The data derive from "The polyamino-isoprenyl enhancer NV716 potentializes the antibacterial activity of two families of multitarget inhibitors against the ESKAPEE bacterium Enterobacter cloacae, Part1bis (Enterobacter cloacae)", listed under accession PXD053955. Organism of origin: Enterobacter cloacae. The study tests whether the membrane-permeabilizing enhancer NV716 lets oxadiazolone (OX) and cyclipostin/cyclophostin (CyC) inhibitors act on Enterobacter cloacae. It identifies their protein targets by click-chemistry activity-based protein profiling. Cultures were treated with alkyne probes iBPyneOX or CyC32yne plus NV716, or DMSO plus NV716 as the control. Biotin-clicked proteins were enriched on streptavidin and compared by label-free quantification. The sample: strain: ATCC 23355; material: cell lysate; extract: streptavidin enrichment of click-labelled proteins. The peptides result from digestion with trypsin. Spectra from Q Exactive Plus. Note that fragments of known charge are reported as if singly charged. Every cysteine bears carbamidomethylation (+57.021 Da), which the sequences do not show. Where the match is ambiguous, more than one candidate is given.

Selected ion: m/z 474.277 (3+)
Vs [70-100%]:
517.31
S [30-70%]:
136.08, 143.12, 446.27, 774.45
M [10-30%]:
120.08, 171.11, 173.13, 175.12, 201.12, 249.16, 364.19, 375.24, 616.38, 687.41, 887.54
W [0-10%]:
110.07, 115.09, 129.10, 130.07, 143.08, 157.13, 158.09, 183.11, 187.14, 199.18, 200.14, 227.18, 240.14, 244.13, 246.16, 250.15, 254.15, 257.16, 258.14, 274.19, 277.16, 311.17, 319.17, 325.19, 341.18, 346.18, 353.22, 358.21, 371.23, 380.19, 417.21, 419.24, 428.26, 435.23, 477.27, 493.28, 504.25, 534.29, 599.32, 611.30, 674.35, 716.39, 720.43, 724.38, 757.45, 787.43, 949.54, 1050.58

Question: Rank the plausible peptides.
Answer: AVSLYLSAVAATVR, probability 0.99

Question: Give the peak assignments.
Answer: y(1) 175.12, y(2) 274.19, y(3) 375.24, y(4) 446.27, y(5) 517.31, y(6) 616.38, y(7) 687.41, y(8) 774.45, y(9) 887.54, b(2) 171.11, b(3) 258.14, b(4) 371.23, b(5) 534.29, y(1)-NH3 158.09, y(2)-NH3 257.16, y(3)-NH3 358.21, y(4)-H2O 428.26, y(5)-H2O++ 250.15, b(3)-H2O 240.14, b(4)-H2O 353.22, b(8)-H2O 787.43, a(2) 143.12, int(AA-CO) 115.09, int(AA) 143.08, int(SL-CO) 173.13, int(SL-H2O) 183.11, int(SL) 201.12, int(AAT) 244.13, int(LY-CO) 249.16, int(LY) 277.16, int(SLY-H2O) 346.18, int(SLY) 364.19, int(YLSA) 435.23, int(SLYL) 477.27, Imm-Y 136.08

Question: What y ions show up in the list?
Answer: y1, y2, y3, y4, y5, y6, y7, y8 and y9.

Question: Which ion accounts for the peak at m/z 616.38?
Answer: You are looking at y(6) at m/z 616.38, which corresponds to the last 6 residues (VAATVR), charge 1+.

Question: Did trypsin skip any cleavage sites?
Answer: None were missed.

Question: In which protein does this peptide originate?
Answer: Small ribosomal subunit protein uS2 (rpsB, A0A176X538), residues 209 to 222.